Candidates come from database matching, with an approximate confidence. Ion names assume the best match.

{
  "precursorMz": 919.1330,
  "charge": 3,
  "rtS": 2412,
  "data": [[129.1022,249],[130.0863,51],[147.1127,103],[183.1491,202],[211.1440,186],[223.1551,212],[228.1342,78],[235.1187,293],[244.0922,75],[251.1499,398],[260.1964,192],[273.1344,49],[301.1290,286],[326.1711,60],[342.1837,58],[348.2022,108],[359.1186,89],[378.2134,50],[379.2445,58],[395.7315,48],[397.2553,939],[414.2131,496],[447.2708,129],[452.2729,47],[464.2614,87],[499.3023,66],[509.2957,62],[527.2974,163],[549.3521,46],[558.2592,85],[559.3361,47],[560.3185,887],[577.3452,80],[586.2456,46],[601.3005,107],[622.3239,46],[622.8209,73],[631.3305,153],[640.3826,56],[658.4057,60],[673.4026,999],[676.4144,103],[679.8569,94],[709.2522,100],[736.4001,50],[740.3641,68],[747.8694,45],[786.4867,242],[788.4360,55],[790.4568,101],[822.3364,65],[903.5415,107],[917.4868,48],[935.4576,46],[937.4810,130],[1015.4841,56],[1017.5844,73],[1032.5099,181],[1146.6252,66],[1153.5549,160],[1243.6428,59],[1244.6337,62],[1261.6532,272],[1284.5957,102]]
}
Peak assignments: 129.1022: y1-H2O | 130.0863: y1-NH3 | 147.1127: y1 | 183.1491: internal PL-CO | 211.1440: internal PL | 223.1551: internal HL-CO | 228.1342: internal NL | 235.1187: internal PH | 244.0922: internal NE | 251.1499: internal HL | 260.1964: y2 | 273.1344: internal YH-CO | 301.1290: internal YH | 326.1711: internal DPL | 342.1837: internal PLM | 348.2022: internal PHL | 359.1186: internal NED | 379.2445: y3-H2O | 395.7315: b7 2+ | 397.2553: y3 | 414.2131: internal LYH | 447.2708: internal PHLV | 452.2729: b8 2+ | 464.2614: b4 | 509.2957: b9 2+ | 527.2974: internal LLYH | 549.3521: a5 | 558.2592: internal PLMSE | 559.3361: b5-H2O | 560.3185: y4 | 577.3452: b5 | 622.3239: b11-H2O 2+ | 622.8209: b11-NH3 2+ | 631.3305: b11 2+ | 658.4057: b6-H2O | 673.4026: y5 | 676.4144: b6 | 679.8569: b12 2+ | 709.2522: internal PLMSEC(+47.98) | 736.4001: b13 2+ | 747.8694: y12 2+ | 786.4867: y6 | 790.4568: b7 | 903.5415: b8 | 937.4810: y7 | 1017.5844: b9 | 1146.6252: b10 | 1153.5549: y9 | 1243.6428: b11-H2O | 1244.6337: b11-NH3 | 1261.6532: b11 | 1284.5957: y10
Best candidate: KTPHLVNLNEDPLMSEC(+47.98)LLYHIK (prob. 90%)
Precursor error: +1.8 ppm | Matched intensity: 91% | Backbone bonds with an ion: 18 of 22 | Protein match: Kinesin-like protein KIF1C (KIF1C, O43896) | Position in protein: 497-519 | Organism: Homo sapiens | Residues whose order the peaks leave open: K1-H4, S15-E16

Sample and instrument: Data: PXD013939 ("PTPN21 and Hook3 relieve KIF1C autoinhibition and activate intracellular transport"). Source organism: Homo sapiens. Experimental condition: material: purified recombinant KIF1C-GFP with PTPN21 FERM domain; treatment: PTPN21 FERM domain; salt: 150 mM NaCl. The protein sample was treated with trypsin for digestion. Which instrument? Orbitrap Fusion.